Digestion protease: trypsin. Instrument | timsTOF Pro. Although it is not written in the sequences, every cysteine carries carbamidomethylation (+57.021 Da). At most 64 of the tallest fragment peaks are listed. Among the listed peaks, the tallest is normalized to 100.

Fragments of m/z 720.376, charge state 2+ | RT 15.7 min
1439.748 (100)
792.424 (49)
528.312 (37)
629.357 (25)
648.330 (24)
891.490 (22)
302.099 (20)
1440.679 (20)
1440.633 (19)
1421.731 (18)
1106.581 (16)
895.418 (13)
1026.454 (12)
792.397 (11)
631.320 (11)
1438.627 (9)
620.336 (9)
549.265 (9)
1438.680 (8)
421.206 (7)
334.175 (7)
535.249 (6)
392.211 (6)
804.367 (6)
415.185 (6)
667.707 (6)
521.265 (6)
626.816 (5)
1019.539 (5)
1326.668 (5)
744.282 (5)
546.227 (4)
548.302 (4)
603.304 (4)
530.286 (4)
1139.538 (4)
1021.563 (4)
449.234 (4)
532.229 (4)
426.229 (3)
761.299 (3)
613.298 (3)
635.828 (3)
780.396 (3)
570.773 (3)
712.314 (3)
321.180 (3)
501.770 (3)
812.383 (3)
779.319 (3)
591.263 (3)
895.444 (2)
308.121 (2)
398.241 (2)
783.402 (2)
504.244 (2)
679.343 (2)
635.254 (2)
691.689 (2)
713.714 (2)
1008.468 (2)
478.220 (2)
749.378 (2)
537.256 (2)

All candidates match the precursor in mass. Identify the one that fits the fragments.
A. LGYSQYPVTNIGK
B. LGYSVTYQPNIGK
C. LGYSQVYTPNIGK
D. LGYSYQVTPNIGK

C, peptide LGYSQVYTPNIGK. For the b and y ions, the match counts are 7 for A, 6 for B, 11 for C and 7 for D.

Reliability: very high
Marked peaks: int(GYS) at 308.121, b3 at 334.175, b4 at 421.206, y5 at 528.312, b5 at 549.265, a6 at 620.336, y11-NH3^2 at 626.816, y6 at 629.357, b6 at 648.330, y7 at 792.424, y8 at 891.490, b8-NH3 at 895.418, y9 at 1019.539, y10 at 1106.581, y12 at 1326.668, p at 1439.748
Another precursor seems to contribute: DGEIMDTMVGASSK, charge 2, m/z 720.82; its peaks: b3 at 302.099, y4 at 392.211, y5 at 449.234, y6 at 548.302, y7 at 679.343, y10 at 1026.454, y11 at 1139.538